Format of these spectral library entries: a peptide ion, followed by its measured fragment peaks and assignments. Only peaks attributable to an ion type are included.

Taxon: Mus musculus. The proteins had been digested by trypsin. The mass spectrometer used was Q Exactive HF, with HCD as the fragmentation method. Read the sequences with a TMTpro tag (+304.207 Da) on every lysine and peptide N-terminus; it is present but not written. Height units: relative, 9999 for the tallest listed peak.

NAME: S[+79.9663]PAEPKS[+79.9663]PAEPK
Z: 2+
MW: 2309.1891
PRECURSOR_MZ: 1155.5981
Mass | height | assignment
---: | ---: | ---:
305.21 | 1933 | cleaved tag
451.32 | 1732 | y1
471.29 | 240 | b2-H3PO4
530.36 | 2827 | y2-H2O
542.33 | 1139 | b3-H3PO4
548.37 | 9999 | y2
612.31 | 139 | a3
640.30 | 255 | b3
659.41 | 1477 | y3-H2O
671.37 | 3330 | b4-H3PO4
677.42 | 834 | y3
722.45 | 732 | y8-H3PO4++
741.35 | 164 | a4
748.45 | 251 | y4
768.42 | 126 | b5-H3PO4
769.35 | 466 | b4
786.97 | 142 | y9-H3PO4++
827.50 | 537 | y5-H2O
845.51 | 2165 | y5
871.01 | 237 | y11-H3PO4++
914.53 | 1543 | y6-H3PO4
994.49 | 161 | y6-H2O
1200.73 | 323 | b6-H3PO4
1443.88 | 904 | y8-H3PO4
1741.02 | 203 | y11-H3PO4
Estimated confidence: 0.90

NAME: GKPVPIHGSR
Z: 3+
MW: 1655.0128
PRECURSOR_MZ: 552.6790
Mass | height | assignment
---: | ---: | ---:
157.11 | 811 | y1-H2O
158.09 | 1430 | y1-NH3
175.12 | 6153 | y1
262.15 | 781 | y2
282.12 | 1103 | internal HGS
302.15 | 692 | y3-NH3
305.21 | 4282 | cleaved tag
319.17 | 2865 | y3
348.20 | 1693 | internal PIH
362.24 | 1798 | b1
397.77 | 2797 | b2++
439.21 | 2023 | y4-NH3
456.23 | 3369 | y4
495.83 | 6112 | b4++
600.90 | 2762 | b6++
649.34 | 2124 | y6-NH3
666.37 | 7679 | y6
765.44 | 796 | y7
845.46 | 1022 | y8-NH3
862.49 | 9999 | y8
Estimated confidence: 0.99

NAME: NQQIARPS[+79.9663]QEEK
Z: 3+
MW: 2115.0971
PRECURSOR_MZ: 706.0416
Mass | height | assignment
---: | ---: | ---:
305.21 | 9999 | cleaved tag
391.26 | 1917 | a1
419.26 | 3407 | b1
451.32 | 9224 | y1
508.30 | 1890 | b6++
547.32 | 1913 | b2
580.36 | 3162 | y2
591.34 | 2090 | b8-H3PO4++
673.38 | 7310 | precursor-H3PO4+++
675.38 | 5544 | b3
788.46 | 1839 | b4
1015.60 | 1376 | b6
1697.85 | 4119 | y11
Estimated confidence: 0.99

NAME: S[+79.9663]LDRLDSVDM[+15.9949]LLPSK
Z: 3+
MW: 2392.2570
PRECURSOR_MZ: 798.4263
Mass | height | assignment
---: | ---: | ---:
183.15 | 352 | internal LP-CO
185.09 | 262 | internal PS
211.14 | 405 | internal LP
263.07 | 382 | internal DM[+15.9949]
305.21 | 1385 | cleaved tag
318.21 | 789 | y3++
379.73 | 361 | b4-H3PO4++
385.22 | 269 | internal LDR
451.32 | 4814 | y1
487.32 | 251 | b2-H3PO4
493.78 | 1529 | b6-H3PO4++
537.30 | 399 | b7-H3PO4++
538.35 | 2282 | y2
602.35 | 933 | b3-H3PO4
617.39 | 366 | y3-H2O
635.41 | 9999 | y3
644.35 | 4555 | b9-H3PO4++
684.33 | 214 | b9-H2O++
693.34 | 640 | b9++
717.87 | 2048 | b10-H3PO4++
748.49 | 880 | y4
774.41 | 713 | b11-H3PO4++
830.95 | 327 | b12-H3PO4++
944.61 | 538 | y6-CH4SO
986.56 | 846 | b6-H3PO4
1287.69 | 881 | b9-H3PO4
Estimated confidence: 0.90
Lower-ranked matches: SLDRLDS[+79.9663]VDM[+15.9949]LLPSK, 0.10